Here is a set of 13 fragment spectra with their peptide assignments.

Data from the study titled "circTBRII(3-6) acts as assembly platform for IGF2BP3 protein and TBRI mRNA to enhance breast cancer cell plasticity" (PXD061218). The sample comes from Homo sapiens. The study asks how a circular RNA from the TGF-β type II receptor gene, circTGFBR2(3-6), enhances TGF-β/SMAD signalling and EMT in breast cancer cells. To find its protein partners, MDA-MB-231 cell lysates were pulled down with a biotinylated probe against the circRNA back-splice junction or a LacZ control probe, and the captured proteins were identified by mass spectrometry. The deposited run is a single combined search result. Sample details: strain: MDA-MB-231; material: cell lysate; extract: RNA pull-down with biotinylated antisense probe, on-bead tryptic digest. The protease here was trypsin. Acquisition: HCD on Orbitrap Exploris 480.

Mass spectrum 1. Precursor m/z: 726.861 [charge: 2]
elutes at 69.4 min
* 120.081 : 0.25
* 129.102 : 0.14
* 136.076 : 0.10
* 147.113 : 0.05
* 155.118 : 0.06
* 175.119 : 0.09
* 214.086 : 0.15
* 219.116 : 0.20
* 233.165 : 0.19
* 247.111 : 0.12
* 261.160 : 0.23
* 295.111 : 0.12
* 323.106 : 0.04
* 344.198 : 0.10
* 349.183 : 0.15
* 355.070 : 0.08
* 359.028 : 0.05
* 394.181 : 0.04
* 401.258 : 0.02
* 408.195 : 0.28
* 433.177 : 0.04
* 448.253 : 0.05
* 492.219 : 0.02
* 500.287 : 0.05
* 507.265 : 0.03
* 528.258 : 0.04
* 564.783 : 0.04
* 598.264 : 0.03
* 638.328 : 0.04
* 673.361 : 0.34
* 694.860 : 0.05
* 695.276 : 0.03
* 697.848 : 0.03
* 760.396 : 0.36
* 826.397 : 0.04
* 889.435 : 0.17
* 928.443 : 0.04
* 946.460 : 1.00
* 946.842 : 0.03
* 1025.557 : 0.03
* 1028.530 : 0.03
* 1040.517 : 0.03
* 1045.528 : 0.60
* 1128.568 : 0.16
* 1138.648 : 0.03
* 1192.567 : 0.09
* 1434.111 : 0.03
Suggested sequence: IFM[+15.9949]VGESPQVSSR
Conf.: 99%
Ion assignments: 120.081: immonium F, 175.119: y1, 219.116: int. M[+15.9949]V-CO, 233.165: a2, 247.111: int. M[+15.9949]V, 261.160: b2, 295.111: int. FM[+15.9949], 344.198: b3-CH4SO, 349.183: y3, 394.181: int. FM[+15.9949]V, 408.195: b3, 433.177: int. M[+15.9949]VGE, 448.253: y4, 500.287: b5-CH4SO, 507.265: b4, 673.361: y6, 694.860: prec-CH4SO++, 760.396: y7, 889.435: y8, 928.443: y9-H2O, 946.460: y9, 1045.528: y10, 1128.568: y11-CH4SO, 1192.567: y11

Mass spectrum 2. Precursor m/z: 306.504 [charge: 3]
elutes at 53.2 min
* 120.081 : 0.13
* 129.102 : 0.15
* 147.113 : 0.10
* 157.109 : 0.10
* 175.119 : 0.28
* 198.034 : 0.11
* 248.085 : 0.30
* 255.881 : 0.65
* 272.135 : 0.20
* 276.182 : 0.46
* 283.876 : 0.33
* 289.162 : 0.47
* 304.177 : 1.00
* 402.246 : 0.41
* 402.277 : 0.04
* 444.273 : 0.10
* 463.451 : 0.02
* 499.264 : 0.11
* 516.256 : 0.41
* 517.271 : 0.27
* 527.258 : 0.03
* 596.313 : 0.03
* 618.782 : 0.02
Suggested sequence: RFPDLNR
Conf.: 99%
Ion assignments: 120.081: immonium F, 157.109: y1-H2O, 175.119: y1, 272.135: y2-NH3, 276.182: a2, 289.162: y2, 304.177: b2, 402.246: y3, 499.264: y4-H2O, 516.256: b4, 517.271: y4, 596.313: y5-H2O

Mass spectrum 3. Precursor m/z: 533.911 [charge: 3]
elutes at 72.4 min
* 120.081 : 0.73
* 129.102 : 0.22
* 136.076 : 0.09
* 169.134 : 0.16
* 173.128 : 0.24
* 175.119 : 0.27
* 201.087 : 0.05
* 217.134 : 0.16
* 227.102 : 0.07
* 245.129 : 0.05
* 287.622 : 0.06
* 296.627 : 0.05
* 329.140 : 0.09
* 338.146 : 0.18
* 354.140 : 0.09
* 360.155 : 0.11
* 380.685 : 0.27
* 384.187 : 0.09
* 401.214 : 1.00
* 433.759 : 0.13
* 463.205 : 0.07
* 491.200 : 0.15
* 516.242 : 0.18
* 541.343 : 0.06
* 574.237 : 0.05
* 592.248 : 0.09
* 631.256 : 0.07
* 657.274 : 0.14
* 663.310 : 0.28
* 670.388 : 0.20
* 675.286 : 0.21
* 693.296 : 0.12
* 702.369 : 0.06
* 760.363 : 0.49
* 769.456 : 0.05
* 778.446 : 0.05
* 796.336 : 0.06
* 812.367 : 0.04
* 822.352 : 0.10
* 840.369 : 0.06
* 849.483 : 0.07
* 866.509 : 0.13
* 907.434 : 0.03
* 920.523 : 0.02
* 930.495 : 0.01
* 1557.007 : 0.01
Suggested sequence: [+42.0106]-SSHHTTFPFDPER
Conf.: 99%
Ion assignments: 120.081: immonium F, 175.119: y1, 217.134: int. FP-CO, 227.102: int. PE, 245.129: int. FP, 287.622: b5-H2O++, 296.627: b5++, 338.146: b6-H2O++, 354.140: b3, 360.155: int. PFD, 380.685: y6++, 384.187: y3-NH3, 401.214: y3, 463.205: a4, 491.200: b4, 516.242: y4, 574.237: b5-H2O, 592.248: b5, 663.310: y5, 675.286: b6-H2O, 693.296: b6, 760.363: y6, 812.367: a7, 822.352: b7-H2O, 840.369: b7, 907.434: y7

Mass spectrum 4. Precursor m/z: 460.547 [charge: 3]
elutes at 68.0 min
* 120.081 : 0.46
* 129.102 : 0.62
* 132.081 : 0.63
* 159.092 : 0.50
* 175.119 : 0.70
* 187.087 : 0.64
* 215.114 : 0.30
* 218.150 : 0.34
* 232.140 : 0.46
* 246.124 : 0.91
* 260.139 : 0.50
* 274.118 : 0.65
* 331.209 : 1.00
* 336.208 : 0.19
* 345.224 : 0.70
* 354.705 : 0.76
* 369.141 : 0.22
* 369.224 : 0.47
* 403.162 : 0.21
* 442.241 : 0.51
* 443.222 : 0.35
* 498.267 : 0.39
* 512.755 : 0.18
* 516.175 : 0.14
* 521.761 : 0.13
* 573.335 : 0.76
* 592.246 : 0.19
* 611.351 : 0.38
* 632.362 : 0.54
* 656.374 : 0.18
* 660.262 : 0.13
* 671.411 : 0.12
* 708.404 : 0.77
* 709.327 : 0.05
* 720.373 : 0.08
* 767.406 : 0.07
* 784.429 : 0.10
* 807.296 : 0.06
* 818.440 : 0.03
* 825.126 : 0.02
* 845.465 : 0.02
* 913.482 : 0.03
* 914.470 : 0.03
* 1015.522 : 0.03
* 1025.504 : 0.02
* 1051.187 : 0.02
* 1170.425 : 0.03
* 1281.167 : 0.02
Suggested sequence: SWEEQM[+15.9949]IEVGR
Conf.: 99%
Ion assignments: 159.092: immonium W, 175.119: y1, 215.114: y2-NH3, 232.140: y2, 246.124: a2, 274.118: b2, 331.209: y3, 403.162: b3, 442.241: y4-H2O, 443.222: y4-NH3, 573.335: y5, 656.374: y6-CH4SO, 660.262: b5, 720.373: y6, 784.429: y7-CH4SO, 807.296: b6

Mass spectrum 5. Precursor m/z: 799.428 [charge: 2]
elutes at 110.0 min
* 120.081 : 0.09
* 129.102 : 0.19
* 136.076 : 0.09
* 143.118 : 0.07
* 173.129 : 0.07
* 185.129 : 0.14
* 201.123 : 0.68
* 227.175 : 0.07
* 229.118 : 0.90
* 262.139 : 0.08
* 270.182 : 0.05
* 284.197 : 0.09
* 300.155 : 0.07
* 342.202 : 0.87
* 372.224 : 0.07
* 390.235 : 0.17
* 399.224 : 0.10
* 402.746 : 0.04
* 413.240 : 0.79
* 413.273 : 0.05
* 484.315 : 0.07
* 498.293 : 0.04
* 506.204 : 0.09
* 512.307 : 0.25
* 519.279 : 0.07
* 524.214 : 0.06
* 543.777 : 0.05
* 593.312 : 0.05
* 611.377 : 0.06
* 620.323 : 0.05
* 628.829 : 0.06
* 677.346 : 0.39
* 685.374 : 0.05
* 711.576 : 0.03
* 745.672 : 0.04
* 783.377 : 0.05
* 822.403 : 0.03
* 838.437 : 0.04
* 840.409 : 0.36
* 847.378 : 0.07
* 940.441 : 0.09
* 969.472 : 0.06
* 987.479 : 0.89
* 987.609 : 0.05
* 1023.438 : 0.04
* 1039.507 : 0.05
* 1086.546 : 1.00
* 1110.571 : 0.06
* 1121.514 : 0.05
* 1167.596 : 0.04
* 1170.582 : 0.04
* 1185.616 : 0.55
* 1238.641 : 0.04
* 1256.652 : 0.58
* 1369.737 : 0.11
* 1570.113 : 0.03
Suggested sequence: DLLAVVFYGTEKDK
Conf.: 99%
Ion assignments: 120.081: immonium F, 129.102: y1-H2O, 136.076: immonium Y, 185.129: int. LA, 201.123: a2, 227.175: int. LL, 229.118: b2, 262.139: y2, 270.182: int. AVV, 284.197: int. LAV, 342.202: b3, 372.224: y3-H2O, 390.235: y3, 413.240: b4, 484.315: a5, 512.307: b5, 519.279: y4, 543.777: y9++, 593.312: y10++, 611.377: b6, 620.323: y5, 628.829: y11++, 677.346: y6, 685.374: y12++, 822.403: y7-H2O, 840.409: y7, 969.472: y8-H2O, 987.479: y8, 1086.546: y9, 1167.596: y10-H2O, 1185.616: y10, 1238.641: y11-H2O, 1256.652: y11, 1369.737: y12

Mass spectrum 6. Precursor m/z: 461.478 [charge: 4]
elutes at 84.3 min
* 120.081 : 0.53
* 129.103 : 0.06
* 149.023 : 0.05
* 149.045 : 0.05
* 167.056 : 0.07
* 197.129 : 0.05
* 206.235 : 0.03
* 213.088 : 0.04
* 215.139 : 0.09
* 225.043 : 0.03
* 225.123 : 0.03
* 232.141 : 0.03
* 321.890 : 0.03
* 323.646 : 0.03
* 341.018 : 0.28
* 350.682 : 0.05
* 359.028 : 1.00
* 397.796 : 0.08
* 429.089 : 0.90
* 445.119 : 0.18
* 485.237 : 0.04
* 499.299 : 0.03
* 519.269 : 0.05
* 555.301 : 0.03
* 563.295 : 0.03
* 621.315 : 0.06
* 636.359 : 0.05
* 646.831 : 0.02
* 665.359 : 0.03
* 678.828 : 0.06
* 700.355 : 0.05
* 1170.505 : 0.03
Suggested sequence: ELFPDGFSIHHAGM[+15.9949]LR
Conf.: 90%
Ion assignments: 120.081: immonium F, 215.139: a2, 225.123: b2-H2O, 350.682: y6++, 485.237: y13+++, 499.299: y5-CH4SO, 519.269: y9++, 563.295: y5, 621.315: y11++, 636.359: y6-CH4SO, 646.831: y12-CH4SO++, 678.828: y12++, 700.355: y6

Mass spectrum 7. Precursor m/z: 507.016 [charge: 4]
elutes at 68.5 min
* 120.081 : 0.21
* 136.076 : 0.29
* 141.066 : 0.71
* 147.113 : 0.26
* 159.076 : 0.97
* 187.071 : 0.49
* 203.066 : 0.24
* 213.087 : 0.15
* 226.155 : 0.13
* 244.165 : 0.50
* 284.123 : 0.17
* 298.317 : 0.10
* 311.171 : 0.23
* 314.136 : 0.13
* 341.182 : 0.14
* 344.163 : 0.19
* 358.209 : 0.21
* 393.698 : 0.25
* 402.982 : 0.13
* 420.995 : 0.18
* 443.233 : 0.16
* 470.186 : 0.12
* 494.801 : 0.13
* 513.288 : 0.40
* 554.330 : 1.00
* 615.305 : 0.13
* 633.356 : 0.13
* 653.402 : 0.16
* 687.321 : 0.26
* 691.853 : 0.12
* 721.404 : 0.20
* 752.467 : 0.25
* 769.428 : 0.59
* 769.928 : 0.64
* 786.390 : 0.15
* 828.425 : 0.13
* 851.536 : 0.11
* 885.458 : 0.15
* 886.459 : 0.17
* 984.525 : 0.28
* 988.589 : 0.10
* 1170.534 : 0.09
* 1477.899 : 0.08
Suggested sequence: GEDSVPDTVHHVVVPVNPK
Conf.: 99%
Ion assignments: 147.113: y1, 159.076: a2, 187.071: b2, 203.066: int. DS, 213.087: int. PD, 226.155: y2-H2O, 244.165: y2, 311.171: int. PVN, 314.136: int. PDT, 341.182: y3-NH3, 358.209: y3, 470.186: b5-H2O, 494.801: y9++, 513.288: y14+++, 554.330: y5, 653.402: y6, 687.321: int. PDTVHH, 752.467: y7, 769.428: y14++, 769.928: y14++ isotope, 851.536: y8, 988.589: y9

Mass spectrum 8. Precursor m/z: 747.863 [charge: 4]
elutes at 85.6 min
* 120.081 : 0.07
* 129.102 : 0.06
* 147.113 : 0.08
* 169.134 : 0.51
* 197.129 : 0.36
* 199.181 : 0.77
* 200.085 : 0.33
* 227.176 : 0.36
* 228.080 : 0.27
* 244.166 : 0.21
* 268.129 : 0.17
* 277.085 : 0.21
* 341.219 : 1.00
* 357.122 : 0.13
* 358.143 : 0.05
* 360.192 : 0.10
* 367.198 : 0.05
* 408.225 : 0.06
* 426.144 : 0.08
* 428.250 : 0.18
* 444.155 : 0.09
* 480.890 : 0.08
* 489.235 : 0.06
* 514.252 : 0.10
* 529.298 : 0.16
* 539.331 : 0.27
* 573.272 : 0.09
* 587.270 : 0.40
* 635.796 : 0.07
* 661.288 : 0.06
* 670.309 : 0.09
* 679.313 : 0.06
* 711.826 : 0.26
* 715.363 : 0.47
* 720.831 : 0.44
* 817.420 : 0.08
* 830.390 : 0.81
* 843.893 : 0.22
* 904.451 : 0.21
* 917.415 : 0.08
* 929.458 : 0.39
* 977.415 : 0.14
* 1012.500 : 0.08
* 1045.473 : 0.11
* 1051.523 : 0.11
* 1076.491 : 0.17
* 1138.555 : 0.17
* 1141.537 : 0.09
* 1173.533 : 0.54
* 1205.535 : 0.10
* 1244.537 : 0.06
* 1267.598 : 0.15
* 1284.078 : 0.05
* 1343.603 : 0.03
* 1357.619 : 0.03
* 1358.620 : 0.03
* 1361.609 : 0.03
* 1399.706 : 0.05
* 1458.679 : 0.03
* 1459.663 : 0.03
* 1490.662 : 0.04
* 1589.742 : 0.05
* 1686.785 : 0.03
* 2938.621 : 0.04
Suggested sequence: ILPVYEQGSHFQPSTVEM[+15.9949]VDGETSPPK
Conf.: 90%
Ion assignments: 120.081: immonium F, 129.102: y1-H2O, 147.113: y1, 169.134: int. PV-CO, 197.129: int. PV, 199.181: a2, 227.176: b2, 244.166: y2, 277.085: int. EM[+15.9949], 341.219: y3, 360.192: int. PVY, 428.250: y4, 489.235: int. PVYE, 514.252: int. PSTVE, 529.298: y5, 661.288: int. PSTVEM[+15.9949], 715.363: y7, 830.390: y8, 929.458: y9, 1012.500: y10-CH4SO, 1076.491: y10, 1141.537: y11-CH4SO, 1205.535: y11, 1399.706: b12, 1589.742: y15

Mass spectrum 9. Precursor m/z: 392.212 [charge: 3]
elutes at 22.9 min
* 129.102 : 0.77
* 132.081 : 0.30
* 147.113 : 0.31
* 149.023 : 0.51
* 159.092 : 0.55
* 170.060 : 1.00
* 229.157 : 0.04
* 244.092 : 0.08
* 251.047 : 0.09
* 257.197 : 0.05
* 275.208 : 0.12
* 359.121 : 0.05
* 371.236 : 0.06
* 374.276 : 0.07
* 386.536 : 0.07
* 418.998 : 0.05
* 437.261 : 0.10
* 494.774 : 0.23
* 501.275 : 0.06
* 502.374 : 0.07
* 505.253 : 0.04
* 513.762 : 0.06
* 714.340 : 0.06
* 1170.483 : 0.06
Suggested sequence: WDDQQKVKK
Conf.: 99%
Ion assignments: 129.102: y1-H2O, 147.113: y1, 159.092: immonium W, 257.197: y2-H2O, 275.208: y2, 359.121: int. DDQ, 371.236: y6-NH3++, 374.276: y3, 386.536: prec-NH3+++, 437.261: y7++, 494.774: y8++, 502.374: y4

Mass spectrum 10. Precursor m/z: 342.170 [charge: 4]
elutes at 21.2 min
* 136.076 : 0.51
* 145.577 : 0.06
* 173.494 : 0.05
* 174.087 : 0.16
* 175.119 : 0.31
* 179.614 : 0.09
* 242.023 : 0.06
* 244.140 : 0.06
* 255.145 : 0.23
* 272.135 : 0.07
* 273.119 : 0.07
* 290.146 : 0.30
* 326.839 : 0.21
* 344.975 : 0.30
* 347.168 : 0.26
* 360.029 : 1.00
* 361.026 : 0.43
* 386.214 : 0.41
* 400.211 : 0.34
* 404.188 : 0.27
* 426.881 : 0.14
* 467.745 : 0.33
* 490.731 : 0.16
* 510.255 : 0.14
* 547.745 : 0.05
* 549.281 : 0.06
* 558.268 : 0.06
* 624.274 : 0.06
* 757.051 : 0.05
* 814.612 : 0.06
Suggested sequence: ATRGHVQDPNDR
Conf.: 90%
Ion assignments: 145.577: y2++, 175.119: y1, 272.135: y2-H2O, 273.119: y2-NH3, 290.146: y2, 386.214: b4, 404.188: y3, 490.731: y8++

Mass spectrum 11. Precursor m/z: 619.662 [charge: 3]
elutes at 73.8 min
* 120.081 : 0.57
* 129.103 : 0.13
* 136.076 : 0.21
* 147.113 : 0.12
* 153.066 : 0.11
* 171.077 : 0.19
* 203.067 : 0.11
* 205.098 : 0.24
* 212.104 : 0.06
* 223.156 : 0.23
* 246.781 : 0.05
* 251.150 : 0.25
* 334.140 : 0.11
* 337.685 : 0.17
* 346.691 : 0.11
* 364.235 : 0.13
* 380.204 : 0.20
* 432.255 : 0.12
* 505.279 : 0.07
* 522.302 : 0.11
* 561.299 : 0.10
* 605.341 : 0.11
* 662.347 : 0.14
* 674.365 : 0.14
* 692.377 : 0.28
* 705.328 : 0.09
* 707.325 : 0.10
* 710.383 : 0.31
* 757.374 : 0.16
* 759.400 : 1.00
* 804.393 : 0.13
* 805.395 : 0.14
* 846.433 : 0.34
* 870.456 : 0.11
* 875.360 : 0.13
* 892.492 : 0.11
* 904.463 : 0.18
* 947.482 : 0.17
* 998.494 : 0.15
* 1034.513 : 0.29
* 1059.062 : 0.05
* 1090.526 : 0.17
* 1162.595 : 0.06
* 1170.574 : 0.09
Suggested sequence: HIISATSLSTSPTELGSR
Conf.: 99%
Ion assignments: 223.156: a2, 251.150: b2, 346.691: b7-H2O++, 364.235: b3, 380.204: y7++, 432.255: y4, 522.302: b5, 561.299: y5, 605.341: b6-H2O, 662.347: y6, 692.377: b7-H2O, 710.383: b7, 759.400: y7, 846.433: y8, 892.492: b9-H2O, 947.482: y9, 1034.513: y10

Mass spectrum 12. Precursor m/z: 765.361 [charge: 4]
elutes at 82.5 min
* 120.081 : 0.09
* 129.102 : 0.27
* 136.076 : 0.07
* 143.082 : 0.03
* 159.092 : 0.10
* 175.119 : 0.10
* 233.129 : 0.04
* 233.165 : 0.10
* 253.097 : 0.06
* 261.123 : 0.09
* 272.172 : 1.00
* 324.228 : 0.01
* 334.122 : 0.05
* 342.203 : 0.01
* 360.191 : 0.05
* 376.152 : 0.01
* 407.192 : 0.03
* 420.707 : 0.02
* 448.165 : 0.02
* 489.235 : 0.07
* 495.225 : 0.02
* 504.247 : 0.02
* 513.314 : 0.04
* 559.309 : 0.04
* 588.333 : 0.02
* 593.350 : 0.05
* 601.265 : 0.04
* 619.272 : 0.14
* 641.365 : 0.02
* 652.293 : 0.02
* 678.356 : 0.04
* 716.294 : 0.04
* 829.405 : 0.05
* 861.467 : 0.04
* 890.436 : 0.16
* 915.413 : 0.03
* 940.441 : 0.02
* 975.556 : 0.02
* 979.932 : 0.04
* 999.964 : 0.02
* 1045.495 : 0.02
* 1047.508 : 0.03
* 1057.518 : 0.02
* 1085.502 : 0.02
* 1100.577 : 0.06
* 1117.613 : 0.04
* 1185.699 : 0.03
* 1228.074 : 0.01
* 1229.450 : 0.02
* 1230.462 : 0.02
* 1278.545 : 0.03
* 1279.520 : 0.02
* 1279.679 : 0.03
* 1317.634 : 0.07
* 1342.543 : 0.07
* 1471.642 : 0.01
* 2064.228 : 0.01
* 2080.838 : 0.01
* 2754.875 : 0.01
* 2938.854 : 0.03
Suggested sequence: WM[+15.9949]NVGHEDDELKPYVEPLPDYKDPR
Conf.: 90%
Ion assignments: 136.076: immonium Y, 159.092: immonium W, 175.119: y1, 233.129: int. PY-CO, 261.123: int. PY, 272.172: y2, 334.122: b2, 360.191: int. PYV, 376.152: int. PDY, 407.192: int. DYK, 448.165: b3, 489.235: int. PYVE, 504.247: int. PDYK, 619.272: int. PDYKD, 678.356: y5, 890.436: y7, 915.413: b15++, 979.932: b16++, 1100.577: y9, 1229.450: b10, 1230.462: b10 isotope, 1278.545: b11-CH4SO, 1342.543: b11

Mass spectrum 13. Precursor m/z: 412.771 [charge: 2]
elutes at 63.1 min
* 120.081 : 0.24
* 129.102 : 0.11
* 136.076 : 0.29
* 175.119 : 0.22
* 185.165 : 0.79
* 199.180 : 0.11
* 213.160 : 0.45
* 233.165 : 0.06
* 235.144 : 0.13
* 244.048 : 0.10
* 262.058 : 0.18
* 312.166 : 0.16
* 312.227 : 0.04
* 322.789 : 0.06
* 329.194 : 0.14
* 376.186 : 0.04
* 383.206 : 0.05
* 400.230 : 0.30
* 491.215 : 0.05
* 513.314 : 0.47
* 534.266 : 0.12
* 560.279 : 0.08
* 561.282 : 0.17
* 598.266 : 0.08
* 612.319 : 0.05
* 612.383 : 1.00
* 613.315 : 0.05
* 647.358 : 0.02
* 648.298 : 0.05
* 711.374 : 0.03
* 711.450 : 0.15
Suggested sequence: IVVIAPGR
Conf.: 99%
Ion assignments: 175.119: y1, 185.165: a2, 213.160: b2, 312.166: y3-NH3, 312.227: b3, 329.194: y3, 383.206: y4-NH3, 400.230: y4, 513.314: y5, 612.383: y6, 711.450: y7